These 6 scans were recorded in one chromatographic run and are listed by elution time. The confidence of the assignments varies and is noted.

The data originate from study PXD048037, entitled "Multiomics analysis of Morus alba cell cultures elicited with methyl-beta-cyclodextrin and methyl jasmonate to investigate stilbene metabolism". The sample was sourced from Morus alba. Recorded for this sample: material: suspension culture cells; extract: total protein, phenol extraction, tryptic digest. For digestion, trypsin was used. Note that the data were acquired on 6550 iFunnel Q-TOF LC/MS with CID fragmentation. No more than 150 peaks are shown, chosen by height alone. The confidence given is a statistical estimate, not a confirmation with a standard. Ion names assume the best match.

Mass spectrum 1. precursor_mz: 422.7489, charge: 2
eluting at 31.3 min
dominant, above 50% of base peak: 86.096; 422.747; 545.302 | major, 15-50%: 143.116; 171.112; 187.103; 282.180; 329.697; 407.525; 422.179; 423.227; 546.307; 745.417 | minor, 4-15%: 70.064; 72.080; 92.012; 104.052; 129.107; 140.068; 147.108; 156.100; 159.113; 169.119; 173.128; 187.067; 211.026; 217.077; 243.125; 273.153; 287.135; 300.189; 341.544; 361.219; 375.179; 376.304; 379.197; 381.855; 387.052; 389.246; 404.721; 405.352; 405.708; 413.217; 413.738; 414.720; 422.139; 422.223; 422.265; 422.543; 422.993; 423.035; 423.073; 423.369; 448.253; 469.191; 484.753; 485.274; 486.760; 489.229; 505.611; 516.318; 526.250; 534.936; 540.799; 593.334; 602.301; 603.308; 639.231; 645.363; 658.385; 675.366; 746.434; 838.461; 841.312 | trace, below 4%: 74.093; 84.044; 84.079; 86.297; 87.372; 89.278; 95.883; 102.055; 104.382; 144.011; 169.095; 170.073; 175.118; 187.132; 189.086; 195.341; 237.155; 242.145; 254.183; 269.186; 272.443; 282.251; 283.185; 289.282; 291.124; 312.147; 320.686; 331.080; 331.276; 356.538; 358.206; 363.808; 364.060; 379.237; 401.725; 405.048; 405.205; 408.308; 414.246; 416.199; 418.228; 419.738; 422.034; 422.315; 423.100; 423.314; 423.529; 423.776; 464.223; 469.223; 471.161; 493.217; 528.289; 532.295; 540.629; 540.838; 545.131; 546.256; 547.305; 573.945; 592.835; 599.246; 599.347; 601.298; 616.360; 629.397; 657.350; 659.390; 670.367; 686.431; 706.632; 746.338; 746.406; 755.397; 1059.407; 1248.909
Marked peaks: y1 +R (175.118), y3 +SV (361.219), y4 +S (448.253), y5 +P (545.302), y5(2+) (273.153), y6 +I (658.385), y6(2+) (329.697), y7 +S (745.417), b2 +VS (187.103), b3 +I (300.189), b7 (670.367), y6-H2O(2+) (320.686), b2-H2O (169.095), b3-H2O (282.180), b4-H2O (379.237), a2 (159.113), precursor-H2O(2+) (413.738), precursor(2+) (422.747), Imm-P (70.064), Imm-V (72.080), Imm-L/I (86.096), b3-H2O isotope (283.185), y5 isotope (546.307), y5 2nd isotope (547.305), y6 isotope (659.390)
Peptide call: VSIPSSVR
Assignment confidence: very likely, 85%
Modifications: none
Monoisotopic mass: 843.4814 Da
Error: +2.2 ppm
Intensity explained: 42%
Measured neutral mass: 843.483 Da

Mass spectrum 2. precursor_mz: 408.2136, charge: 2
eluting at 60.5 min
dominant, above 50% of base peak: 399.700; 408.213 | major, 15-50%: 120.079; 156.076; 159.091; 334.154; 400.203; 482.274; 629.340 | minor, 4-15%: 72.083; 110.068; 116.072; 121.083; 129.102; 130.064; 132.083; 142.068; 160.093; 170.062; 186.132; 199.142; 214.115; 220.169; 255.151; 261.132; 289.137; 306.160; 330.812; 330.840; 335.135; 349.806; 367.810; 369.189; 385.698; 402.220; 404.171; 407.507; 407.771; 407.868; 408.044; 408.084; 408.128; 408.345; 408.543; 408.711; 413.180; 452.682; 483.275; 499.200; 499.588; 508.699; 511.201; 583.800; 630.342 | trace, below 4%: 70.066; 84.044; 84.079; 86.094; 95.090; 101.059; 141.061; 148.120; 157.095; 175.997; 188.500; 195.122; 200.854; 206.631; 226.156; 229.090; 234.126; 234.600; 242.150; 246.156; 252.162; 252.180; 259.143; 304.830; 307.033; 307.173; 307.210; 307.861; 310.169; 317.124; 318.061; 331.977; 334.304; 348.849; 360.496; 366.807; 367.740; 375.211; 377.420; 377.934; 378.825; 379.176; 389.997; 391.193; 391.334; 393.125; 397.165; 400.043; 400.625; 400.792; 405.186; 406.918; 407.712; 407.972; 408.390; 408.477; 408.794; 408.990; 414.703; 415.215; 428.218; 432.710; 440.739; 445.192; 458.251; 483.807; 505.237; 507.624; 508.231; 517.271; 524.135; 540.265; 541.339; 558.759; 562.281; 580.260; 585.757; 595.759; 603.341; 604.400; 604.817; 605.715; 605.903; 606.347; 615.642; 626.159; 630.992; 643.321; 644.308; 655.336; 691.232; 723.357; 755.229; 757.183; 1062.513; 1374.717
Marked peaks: -
Peptide call: no reliable match
Measured neutral mass: 814.413 Da

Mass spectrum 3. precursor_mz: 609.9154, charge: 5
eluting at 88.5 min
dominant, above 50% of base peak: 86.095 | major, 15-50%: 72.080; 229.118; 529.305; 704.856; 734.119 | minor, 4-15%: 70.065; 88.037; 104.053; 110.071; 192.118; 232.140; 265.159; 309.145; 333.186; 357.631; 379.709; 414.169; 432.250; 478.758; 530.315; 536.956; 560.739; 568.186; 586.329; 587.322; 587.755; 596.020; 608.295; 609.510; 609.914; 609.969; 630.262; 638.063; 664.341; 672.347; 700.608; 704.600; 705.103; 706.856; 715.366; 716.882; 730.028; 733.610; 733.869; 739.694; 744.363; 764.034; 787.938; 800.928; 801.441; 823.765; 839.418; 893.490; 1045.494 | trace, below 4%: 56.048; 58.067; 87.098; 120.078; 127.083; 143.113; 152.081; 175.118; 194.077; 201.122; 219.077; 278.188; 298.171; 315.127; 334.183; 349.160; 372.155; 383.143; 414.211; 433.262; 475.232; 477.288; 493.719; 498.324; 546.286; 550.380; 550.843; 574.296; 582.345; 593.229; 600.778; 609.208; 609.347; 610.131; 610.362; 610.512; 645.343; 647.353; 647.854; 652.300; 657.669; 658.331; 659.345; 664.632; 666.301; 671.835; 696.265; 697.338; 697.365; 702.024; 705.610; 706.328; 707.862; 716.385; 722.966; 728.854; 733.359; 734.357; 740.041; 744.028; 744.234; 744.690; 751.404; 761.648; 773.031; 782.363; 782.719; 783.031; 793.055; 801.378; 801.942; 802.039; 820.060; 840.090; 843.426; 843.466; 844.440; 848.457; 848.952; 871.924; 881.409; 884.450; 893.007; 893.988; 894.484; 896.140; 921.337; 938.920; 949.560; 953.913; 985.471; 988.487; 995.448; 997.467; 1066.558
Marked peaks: -
Peptide call: unidentified
Measured neutral mass: 3044.541 Da

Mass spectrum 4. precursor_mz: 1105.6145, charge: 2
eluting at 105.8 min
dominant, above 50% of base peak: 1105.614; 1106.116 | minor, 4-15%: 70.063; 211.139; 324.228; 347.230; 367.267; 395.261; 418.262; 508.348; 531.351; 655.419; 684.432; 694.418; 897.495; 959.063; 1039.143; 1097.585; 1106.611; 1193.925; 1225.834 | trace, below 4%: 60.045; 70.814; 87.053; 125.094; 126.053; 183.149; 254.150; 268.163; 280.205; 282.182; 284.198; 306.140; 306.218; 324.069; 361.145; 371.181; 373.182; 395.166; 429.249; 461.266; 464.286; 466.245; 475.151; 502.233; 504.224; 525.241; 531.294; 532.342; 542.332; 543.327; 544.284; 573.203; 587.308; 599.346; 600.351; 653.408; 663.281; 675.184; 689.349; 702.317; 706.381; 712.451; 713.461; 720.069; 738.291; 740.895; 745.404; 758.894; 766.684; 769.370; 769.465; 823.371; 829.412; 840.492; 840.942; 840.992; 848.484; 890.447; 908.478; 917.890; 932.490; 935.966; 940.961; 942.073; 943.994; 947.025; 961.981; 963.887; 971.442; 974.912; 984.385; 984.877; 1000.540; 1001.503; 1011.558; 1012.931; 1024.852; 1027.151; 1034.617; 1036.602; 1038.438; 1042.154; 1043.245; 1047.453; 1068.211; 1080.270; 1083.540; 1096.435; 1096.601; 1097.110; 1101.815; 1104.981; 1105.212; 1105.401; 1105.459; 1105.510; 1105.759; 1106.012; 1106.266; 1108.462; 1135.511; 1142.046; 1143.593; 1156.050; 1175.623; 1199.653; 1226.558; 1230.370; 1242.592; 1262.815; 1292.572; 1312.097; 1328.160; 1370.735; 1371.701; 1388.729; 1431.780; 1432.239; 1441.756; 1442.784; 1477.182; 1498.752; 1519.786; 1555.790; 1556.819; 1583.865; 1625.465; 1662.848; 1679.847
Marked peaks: -
Peptide call: no reliable match
Measured neutral mass: 2209.214 Da

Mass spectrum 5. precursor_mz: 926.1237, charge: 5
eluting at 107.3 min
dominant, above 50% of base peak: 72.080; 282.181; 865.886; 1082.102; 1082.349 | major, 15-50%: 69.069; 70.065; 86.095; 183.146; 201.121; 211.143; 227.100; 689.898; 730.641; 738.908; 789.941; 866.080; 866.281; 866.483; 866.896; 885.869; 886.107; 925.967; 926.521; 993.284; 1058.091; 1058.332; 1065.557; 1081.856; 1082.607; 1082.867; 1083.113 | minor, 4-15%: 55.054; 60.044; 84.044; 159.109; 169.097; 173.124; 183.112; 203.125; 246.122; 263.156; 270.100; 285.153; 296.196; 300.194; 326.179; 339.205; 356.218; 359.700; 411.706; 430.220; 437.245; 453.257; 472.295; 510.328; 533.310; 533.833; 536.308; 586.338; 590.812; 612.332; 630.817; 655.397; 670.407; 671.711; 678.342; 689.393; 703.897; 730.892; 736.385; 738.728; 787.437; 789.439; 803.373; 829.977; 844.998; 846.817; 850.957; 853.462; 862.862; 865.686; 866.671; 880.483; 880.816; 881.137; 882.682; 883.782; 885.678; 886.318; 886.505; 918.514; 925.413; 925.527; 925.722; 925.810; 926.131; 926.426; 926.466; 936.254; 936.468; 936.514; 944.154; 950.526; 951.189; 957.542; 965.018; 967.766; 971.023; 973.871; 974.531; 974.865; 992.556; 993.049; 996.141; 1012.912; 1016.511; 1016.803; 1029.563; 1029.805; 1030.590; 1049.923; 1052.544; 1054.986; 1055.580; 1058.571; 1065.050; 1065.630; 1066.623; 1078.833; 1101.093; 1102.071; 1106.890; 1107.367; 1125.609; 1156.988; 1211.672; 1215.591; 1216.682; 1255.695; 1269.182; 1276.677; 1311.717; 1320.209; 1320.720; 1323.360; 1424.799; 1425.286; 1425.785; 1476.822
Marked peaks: -
Peptide call: unidentified
Measured neutral mass: 4625.582 Da

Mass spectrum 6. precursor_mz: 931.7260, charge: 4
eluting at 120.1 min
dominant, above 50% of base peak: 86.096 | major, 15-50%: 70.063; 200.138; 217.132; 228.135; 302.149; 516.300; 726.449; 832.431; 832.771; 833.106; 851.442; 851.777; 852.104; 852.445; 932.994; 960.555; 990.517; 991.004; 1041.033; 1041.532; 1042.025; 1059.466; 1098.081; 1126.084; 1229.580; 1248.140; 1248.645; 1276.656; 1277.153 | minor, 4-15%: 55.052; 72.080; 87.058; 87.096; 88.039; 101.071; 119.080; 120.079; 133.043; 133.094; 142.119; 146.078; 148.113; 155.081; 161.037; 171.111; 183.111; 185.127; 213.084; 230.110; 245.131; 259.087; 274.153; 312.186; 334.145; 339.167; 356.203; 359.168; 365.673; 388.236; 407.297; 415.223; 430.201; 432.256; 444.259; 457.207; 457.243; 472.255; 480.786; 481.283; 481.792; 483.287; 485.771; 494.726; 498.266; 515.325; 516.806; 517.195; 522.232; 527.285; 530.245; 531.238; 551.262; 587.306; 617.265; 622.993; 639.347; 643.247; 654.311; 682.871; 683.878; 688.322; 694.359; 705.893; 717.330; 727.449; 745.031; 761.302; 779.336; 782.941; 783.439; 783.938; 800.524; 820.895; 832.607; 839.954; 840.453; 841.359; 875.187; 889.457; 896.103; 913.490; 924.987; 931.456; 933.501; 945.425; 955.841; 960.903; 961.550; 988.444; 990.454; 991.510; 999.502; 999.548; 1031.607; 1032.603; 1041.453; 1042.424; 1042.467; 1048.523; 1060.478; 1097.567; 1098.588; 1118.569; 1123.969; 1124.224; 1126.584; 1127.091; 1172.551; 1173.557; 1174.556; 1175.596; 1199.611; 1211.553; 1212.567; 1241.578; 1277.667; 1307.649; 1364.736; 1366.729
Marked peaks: -
Peptide call: no confident match
Measured neutral mass: 3722.875 Da